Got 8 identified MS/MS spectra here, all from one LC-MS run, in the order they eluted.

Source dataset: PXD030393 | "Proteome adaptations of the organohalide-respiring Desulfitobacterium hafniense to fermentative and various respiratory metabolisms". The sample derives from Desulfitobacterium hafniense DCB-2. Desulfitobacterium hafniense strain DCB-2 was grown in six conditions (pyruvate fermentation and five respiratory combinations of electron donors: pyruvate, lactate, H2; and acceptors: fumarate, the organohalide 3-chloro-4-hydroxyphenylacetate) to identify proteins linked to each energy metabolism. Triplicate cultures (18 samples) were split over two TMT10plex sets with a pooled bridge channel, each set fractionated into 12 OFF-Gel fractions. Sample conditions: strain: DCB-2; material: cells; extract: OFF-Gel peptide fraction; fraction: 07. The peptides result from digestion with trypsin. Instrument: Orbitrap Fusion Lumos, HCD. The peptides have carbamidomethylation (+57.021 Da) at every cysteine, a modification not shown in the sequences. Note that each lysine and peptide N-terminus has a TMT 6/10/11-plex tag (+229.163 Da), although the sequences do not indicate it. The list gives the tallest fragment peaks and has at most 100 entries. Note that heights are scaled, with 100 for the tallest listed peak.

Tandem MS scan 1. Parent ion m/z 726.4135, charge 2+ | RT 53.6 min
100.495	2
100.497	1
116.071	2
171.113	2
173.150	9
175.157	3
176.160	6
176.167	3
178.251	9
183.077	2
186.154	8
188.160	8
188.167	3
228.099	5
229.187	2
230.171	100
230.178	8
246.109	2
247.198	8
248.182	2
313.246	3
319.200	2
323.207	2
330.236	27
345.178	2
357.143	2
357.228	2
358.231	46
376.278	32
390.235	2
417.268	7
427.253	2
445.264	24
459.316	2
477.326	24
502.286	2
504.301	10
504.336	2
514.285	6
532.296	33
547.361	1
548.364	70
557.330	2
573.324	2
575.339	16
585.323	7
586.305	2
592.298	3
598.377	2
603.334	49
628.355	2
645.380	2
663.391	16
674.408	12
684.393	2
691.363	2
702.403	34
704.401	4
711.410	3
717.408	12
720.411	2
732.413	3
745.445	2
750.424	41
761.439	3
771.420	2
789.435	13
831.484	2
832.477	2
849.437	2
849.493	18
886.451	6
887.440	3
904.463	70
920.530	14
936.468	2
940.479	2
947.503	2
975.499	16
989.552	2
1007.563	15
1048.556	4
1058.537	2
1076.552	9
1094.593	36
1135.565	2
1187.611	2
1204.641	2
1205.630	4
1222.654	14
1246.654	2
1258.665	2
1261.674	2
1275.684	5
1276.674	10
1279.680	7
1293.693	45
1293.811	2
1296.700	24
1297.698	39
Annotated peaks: 171.11 internal AV, 228.10 internal SSA-H2O, 230.17 whole tag, 246.11 internal SSA, 330.24 a1, 345.18 internal SSAV, 358.23 b1, 376.28 y1, 417.27 a2, 427.25 b2-H2O, 445.26 b2, 459.32 y2-H2O, 477.33 y2, 504.30 a3, 514.29 b3-H2O, 532.30 b3, 548.36 y3, 575.34 a4, 585.32 b4-H2O, 586.31 b4-NH3, 603.33 b4, 645.38 y4-H2O, 663.39 y4, 674.41 a5, 684.39 b5-H2O, 702.40 b5, 717.41 precursor-H2O^2, 732.41 y5-H2O, 750.42 y5, 761.44 a6, 771.42 b6-H2O, 789.44 b6, 831.48 y6-H2O, 849.49 y6, 886.45 b7-H2O, 887.44 b7-NH3, 904.46 b7, 920.53 y7, 947.50 a8, 975.50 b8, 989.55 y8-H2O, 1007.56 y8, 1048.56 a9, 1058.54 b9-H2O, 1076.55 b9, 1094.59 y9
Peptide: QSSAVSDATK
Confidence: very strong, 99%
Mods: only the fixed ones
Elemental formula: C55[13C]8H108N14[15N]2O22
Calculated monoisotopic mass: 1450.8033 Da
Mass error: +6.3 ppm
Explained intensity: 74%
Species: Desulfitobacterium hafniense

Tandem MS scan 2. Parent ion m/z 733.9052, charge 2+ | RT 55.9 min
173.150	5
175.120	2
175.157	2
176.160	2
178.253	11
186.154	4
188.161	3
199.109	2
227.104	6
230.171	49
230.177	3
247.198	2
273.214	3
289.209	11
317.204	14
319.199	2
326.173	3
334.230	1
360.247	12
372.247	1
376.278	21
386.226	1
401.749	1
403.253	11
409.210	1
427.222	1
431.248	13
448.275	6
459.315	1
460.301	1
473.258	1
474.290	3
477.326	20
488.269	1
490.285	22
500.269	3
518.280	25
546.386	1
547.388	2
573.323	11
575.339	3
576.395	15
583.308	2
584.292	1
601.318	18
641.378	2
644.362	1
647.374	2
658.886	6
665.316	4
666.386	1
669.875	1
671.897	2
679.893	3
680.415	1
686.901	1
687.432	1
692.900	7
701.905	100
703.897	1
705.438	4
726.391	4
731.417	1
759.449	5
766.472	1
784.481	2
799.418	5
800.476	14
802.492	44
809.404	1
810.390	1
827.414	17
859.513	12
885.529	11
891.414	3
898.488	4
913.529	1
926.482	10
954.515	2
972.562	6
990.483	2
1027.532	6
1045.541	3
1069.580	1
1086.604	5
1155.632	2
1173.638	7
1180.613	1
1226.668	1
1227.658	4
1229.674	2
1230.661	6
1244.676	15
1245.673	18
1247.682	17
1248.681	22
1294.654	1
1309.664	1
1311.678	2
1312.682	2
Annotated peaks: 230.17 whole tag, 289.21 a1, 317.20 b1, 326.17 internal PEV, 376.28 y1, 401.75 y5^2, 403.25 a2, 427.22 internal PEVT, 431.25 b2, 459.32 y2-H2O, 460.30 y2-NH3, 477.33 y2, 490.29 a3, 500.27 b3-H2O, 518.28 b3, 576.40 y3, 601.32 b4-CH4SO, 665.32 b4, 687.43 y4-H2O, 701.91 precursor-CH4SO^2, 705.44 y4, 784.48 y5-H2O, 802.49 y5, 827.41 b6-CH4SO, 885.53 y6-CH4SO, 891.41 b6, 926.48 b7-CH4SO, 972.56 y7-CH4SO, 990.48 b7, 1027.53 b8-CH4SO, 1086.60 y8-CH4SO
Peptide: SNSM(ox)PEVTK
Confidence: very strong, 99%
Mods: oxidation on M4
Elemental formula: C56[13C]8H109N13[15N]2O21S
Calculated monoisotopic mass: 1465.7852 Da
Mass error: +7.2 ppm
Explained intensity: 61%
Species: Desulfitobacterium hafniense

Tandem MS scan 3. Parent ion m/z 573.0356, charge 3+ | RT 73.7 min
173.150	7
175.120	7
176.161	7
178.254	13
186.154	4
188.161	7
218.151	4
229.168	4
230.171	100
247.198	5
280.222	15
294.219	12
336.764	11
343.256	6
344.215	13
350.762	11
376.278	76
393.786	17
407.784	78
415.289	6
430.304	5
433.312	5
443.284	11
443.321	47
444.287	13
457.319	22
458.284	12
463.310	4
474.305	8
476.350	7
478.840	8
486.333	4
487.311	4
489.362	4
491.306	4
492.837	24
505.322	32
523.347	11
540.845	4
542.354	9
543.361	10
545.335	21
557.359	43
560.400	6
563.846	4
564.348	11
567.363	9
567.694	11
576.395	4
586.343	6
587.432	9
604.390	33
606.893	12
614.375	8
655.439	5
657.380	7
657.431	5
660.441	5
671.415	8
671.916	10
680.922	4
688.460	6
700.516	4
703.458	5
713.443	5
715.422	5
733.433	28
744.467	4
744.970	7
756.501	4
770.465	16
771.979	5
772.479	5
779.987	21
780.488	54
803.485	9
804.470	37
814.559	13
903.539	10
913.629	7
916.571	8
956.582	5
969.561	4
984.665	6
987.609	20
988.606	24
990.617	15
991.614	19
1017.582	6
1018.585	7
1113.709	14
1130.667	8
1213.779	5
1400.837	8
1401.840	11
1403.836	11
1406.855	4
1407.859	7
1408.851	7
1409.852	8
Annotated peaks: 230.17 whole tag, 294.22 b1^2, 350.76 b2^2, 376.28 y1, 407.78 b3^2, 457.32 b4^2, 487.31 y2-H2O, 492.84 b5^2, 505.32 y2, 557.36 b6^2, 567.36 precursor-NH3^3, 567.69 precursor-NH3^3 iso1, 587.43 b1, 604.39 y3, 606.89 b7^2, 671.42 b8^2, 671.92 b8^2 iso1, 700.52 b2, 715.42 y4-H2O, 733.43 y4, 804.47 y5, 814.56 b3, 903.54 y6, 913.63 b4, 984.67 b5, 1017.58 y7, 1018.59 y7 iso1, 1113.71 b6, 1130.67 y8
Peptide: KLNVAEVEK
Confidence: very strong, 99%
Mods: only the fixed ones
Elemental formula: C69[13C]12H140N15[15N]3O21
Calculated monoisotopic mass: 1716.0754 Da
Mass error: +5.6 ppm
Explained intensity: 48%
Species: Desulfitobacterium hafniense

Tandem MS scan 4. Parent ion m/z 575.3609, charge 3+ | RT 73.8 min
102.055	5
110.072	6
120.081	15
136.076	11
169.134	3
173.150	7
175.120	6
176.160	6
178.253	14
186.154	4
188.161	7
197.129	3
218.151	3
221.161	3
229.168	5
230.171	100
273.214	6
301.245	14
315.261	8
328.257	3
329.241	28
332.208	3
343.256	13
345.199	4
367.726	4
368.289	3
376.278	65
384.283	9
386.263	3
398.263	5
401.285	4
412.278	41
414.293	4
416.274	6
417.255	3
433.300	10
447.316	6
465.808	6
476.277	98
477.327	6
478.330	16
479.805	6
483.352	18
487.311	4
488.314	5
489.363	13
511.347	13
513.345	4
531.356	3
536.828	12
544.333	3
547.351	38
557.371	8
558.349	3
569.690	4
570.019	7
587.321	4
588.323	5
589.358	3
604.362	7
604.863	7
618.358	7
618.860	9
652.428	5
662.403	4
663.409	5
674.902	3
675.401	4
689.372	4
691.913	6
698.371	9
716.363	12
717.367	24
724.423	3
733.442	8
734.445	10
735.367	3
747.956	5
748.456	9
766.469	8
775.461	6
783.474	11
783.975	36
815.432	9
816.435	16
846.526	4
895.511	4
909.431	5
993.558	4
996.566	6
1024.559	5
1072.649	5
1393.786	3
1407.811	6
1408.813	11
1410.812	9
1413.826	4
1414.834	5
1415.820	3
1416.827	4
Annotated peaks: 102.06 Imm-E, 136.08 Imm-Y, 230.17 whole tag, 315.26 a1, 343.26 b1, 376.28 y1, 479.81 b4^2, 489.36 y2, 536.83 b5^2, 569.69 precursor-NH3^3, 570.02 precursor-NH3^3 iso1, 618.36 b6^2, 618.86 b6^2 iso1, 652.43 y3, 674.90 b7^2, 675.40 b7^2 iso1, 748.46 y4-H2O, 766.47 y4, 895.51 y5, 1024.56 y6, 1072.65 b5
Peptide: LKEENYLK
Confidence: very strong, 99%
Mods: only the fixed ones
Elemental formula: C71[13C]12H137N14[15N]3O21
Calculated monoisotopic mass: 1723.0489 Da
Mass error: +7.0 ppm
Explained intensity: 29%
Species: Desulfitobacterium hafniense

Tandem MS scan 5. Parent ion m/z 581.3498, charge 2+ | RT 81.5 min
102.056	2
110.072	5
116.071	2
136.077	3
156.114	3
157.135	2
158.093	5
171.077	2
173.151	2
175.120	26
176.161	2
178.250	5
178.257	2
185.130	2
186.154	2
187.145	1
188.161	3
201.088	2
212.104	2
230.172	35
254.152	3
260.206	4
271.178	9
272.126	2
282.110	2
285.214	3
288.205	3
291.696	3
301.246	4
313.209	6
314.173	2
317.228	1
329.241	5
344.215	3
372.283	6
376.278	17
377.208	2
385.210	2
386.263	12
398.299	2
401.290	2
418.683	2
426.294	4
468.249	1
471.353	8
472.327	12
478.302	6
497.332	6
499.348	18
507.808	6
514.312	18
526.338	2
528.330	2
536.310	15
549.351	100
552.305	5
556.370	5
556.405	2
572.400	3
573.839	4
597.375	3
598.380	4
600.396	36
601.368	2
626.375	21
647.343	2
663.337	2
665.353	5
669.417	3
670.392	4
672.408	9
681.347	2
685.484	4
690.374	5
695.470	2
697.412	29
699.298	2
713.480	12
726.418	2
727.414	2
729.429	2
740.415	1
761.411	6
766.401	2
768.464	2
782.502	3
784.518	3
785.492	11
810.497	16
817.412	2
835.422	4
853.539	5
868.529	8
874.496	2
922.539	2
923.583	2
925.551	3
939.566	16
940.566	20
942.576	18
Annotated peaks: 102.06 Imm-E, 158.09 y1-NH3, 175.12 y1, 230.17 whole tag, 271.18 y2-NH3, 288.21 y2, 377.21 b1, 401.29 y3, 426.29 b2-CH4SO, 472.33 y4, 497.33 b3-CH4SO, 549.35 precursor-CH4SO^2, 601.37 y5, 626.38 b4-CH4SO, 672.41 y6, 690.37 b4, 697.41 b5-CH4SO, 761.41 b5, 768.46 y7-NH3, 785.49 y7, 810.50 b6-CH4SO, 874.50 b6, 923.58 b7-CH4SO
Peptide: M(ox)LAEAIIR
Confidence: strong, 90%
Mods: oxidation on M1
Elemental formula: C48[13C]4H93N12[15N]O14S
Calculated monoisotopic mass: 1160.6790 Da
Mass error: +5.2 ppm
Explained intensity: 44%
Species: Desulfitobacterium hafniense

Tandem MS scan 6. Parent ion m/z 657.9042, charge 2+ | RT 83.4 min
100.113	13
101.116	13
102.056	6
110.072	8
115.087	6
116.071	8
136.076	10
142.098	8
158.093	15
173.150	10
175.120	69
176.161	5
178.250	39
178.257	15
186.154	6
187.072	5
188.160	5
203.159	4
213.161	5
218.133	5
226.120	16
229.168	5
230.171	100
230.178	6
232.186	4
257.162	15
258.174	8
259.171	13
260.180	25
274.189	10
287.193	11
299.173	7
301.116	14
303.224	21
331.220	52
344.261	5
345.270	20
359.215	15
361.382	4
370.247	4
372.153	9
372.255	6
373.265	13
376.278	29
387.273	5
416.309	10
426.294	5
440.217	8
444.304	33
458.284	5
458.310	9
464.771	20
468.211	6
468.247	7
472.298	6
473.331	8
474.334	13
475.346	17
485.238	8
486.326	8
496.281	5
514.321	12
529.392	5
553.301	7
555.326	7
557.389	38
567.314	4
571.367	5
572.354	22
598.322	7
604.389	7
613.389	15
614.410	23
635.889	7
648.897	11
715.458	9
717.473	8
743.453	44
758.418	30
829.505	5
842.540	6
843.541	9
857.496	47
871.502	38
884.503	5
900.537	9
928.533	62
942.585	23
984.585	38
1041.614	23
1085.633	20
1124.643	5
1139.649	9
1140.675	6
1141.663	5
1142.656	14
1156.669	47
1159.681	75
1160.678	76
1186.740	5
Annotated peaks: 102.06 Imm-E, 158.09 y1-NH3, 175.12 y1, 230.17 whole tag, 257.16 y2-NH3, 274.19 y2, 299.17 internal NAI, 301.12 internal GEN, 303.22 a1, 331.22 b1, 370.25 y3-NH3, 372.15 internal GENA, 387.27 y3, 416.31 a2, 426.29 b2-H2O, 444.30 b2, 458.31 y4, 529.39 a3, 555.33 y5-NH3, 557.39 b3, 572.35 y5, 614.41 b4, 648.90 precursor-H2O^2, 715.46 a5, 743.45 b5, 758.42 y7, 829.51 a6, 857.50 b6, 871.50 y8, 900.54 a7, 928.53 b7, 984.59 y9, 1041.61 b8
Peptide: TILGENAIVR
Confidence: very strong, 99%
Mods: only the fixed ones
Elemental formula: C55[13C]4H104N15[15N]O17
Calculated monoisotopic mass: 1313.7870 Da
Mass error: +5.2 ppm
Explained intensity: 49%
Species: Desulfitobacterium hafniense

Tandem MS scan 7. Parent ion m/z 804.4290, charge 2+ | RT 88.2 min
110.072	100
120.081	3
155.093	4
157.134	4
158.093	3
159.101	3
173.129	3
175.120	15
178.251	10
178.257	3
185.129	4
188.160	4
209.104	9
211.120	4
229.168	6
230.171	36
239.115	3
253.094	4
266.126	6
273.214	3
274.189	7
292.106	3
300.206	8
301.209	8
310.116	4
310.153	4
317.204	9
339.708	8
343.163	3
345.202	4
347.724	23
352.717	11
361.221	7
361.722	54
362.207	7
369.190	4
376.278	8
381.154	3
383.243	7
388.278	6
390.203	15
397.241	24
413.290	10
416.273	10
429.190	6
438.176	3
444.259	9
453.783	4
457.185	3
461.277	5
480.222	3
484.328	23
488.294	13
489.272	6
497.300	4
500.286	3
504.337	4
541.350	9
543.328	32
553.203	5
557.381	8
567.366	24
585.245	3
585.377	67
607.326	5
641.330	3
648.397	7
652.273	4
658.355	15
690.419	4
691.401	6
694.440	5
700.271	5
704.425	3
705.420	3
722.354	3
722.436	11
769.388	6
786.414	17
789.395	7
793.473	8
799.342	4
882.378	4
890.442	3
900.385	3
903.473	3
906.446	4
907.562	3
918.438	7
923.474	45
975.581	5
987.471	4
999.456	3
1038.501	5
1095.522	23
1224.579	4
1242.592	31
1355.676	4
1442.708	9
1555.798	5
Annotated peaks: 230.17 whole tag, 362.21 a1, 376.28 y1, 390.20 b1, 461.28 a2, 489.27 b2, 504.34 y2, 690.42 y3, 789.40 b4, 890.44 a5, 918.44 b5
Peptide: CVWNEWQK
Confidence: strong, 90%
Mods: only the fixed ones
Elemental formula: C68[13C]8H112N16[15N]2O18S
Calculated monoisotopic mass: 1606.8332 Da
Mass error: +6.4 ppm
Explained intensity: 10%
Species: Desulfitobacterium hafniense
Probably mixed in: ALATHALSIFGDHQDVM(ox)SVR (3+, m/z 805.09): 175.12 y1, 274.19 y2, 361.22 y3, 607.33 y5, 722.35 y6, 907.56 b7, 987.47 y8

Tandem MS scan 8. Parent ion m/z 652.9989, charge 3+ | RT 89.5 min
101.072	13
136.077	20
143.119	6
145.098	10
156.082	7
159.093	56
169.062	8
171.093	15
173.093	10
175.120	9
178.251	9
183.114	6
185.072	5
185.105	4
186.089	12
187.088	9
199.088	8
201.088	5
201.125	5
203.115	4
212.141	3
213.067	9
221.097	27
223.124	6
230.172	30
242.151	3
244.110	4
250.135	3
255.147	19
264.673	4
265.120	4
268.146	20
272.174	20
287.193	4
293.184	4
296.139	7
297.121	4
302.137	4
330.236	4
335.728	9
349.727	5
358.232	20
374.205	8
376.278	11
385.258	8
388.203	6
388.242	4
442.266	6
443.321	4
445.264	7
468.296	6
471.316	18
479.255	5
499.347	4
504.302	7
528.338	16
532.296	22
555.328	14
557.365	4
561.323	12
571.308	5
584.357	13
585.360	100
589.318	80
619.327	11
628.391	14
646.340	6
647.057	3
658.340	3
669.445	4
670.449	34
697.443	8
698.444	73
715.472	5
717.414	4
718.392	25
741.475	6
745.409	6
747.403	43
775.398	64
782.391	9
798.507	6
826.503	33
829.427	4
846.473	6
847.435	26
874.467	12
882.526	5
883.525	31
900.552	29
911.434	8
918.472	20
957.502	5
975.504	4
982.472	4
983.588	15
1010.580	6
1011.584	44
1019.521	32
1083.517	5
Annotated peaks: 136.08 Imm-Y, 159.09 Imm-W, 175.12 y1, 230.17 whole tag, 255.15 y2-NH3, 272.17 y2, 287.19 b1, 302.14 internal TAE, 385.26 y3, 388.24 b2, 445.26 b3, 468.30 y4-CH4SO, 504.30 a4, 532.30 b4, 555.33 y5-CH4SO, 561.32 a5, 571.31 b5-H2O, 589.32 b5, 619.33 y5, 718.39 y6-CH4SO, 747.40 a6, 775.40 b6, 782.39 y6, 846.47 a7, 847.44 y7-CH4SO, 874.47 b7, 911.43 y7, 918.47 y8-CH4SO, 957.50 b8-H2O, 982.47 y8, 1019.52 y9-CH4SO, 1083.52 y9
Peptide: GTGSGWVTAEYSM(ox)LPR
Confidence: very strong, 99%
Mods: oxidation on M13
Elemental formula: C83[13C]4H134N21[15N]O27S
Calculated monoisotopic mass: 1955.9614 Da
Mass error: +6.9 ppm
Explained intensity: 42%
Species: Desulfitobacterium hafniense